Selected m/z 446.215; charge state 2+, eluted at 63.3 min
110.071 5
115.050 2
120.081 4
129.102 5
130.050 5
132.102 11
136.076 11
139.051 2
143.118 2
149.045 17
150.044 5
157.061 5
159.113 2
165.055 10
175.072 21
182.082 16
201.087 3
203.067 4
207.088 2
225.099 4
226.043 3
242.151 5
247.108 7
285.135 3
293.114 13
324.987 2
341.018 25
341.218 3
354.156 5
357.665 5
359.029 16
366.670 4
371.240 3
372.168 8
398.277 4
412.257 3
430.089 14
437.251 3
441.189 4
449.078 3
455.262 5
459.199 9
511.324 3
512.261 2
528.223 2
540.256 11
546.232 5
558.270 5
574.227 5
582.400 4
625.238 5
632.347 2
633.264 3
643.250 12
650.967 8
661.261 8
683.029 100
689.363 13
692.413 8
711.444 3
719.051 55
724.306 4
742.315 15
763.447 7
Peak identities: y1 (132.10), y4 (455.26), y6 (689.36), b2 (203.07), b5 (574.23), b6 (661.26), y4-H2O (437.25), b6-H2O (643.25), b7-H2O (742.32), a2 (175.07), a5 (546.23), a6 (633.26), imm. H (110.07), imm. F (120.08)
Candidates:
#1 DSSFHSVL - fairly high
Modified residues: none | Formula: C39H58N10O14 | Monoisotopic mass: 890.4134 Da | Intensity explained: 20% | Bonds covered: 5 of 7 | Source protein: KAT8 regulatory NSL complex subunit 1-like protein (KANSL1L, A0AUZ9) | Taxon: Homo sapiens | Neutral mass: 890.415 Da

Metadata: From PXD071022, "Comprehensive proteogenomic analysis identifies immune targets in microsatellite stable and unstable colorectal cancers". Derived from Homo sapiens. Sample details: material: primary tumor tissue (colon); clinical group: colorectal adenocarcinoma; extract: HLA class I peptides (W6/32 immunoprecipitation). Measurement was carried out with no protease digestion. The mass spectrometer used for acquisition was Orbitrap Ascend.